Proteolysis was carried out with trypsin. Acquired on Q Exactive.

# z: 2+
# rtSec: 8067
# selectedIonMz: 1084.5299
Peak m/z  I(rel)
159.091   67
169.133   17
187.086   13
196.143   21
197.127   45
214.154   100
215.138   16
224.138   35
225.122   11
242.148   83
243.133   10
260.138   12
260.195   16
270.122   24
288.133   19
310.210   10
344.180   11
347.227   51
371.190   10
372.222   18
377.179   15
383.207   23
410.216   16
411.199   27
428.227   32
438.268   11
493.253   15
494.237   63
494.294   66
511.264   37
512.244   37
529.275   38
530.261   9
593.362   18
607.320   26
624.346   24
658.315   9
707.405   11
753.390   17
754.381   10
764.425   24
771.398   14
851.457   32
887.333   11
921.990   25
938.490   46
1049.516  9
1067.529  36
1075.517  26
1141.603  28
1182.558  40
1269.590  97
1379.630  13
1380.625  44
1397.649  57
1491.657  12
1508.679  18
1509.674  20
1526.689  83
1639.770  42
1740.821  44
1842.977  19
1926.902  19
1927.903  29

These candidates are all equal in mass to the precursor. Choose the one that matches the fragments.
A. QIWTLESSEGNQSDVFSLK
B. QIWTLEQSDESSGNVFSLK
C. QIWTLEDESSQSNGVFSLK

It is B, QIWTLEQSDESSGNVFSLK.

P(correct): 99%
Fragment assignments:
260.195	y2
347.227	y3
494.294	y4
593.362	y5
707.405	y6
764.425	y7
851.457	y8
938.490	y9
1067.529	y10
1182.558	y11
1269.590	y12
1397.649	y13
1526.689	y14
1639.770	y15
1740.821	y16
1926.902	y17
242.148	b2
428.227	b3
529.275	b4
771.398	b6
1049.516	y10-H2O
1379.630	y13-H2O
1380.625	y13-NH3
1508.679	y14-H2O
1509.674	y14-NH3
224.138	b2-H2O
225.122	b2-NH3
410.216	b3-H2O
411.199	b3-NH3
511.264	b4-H2O
512.244	b4-NH3
624.346	b5-H2O
753.390	b6-H2O
214.154	a2
1075.517	precursor-H2O^2+
197.127	int. TL-H2O
215.138	int. TL
243.133	int. LE
260.138	int. WT-CO
270.122	int. WT-H2O
288.133	int. WT
344.180	int. TLE
371.190	int. LEQ
530.261	int. WTLE
159.091	imm W
1927.903	y17 M+1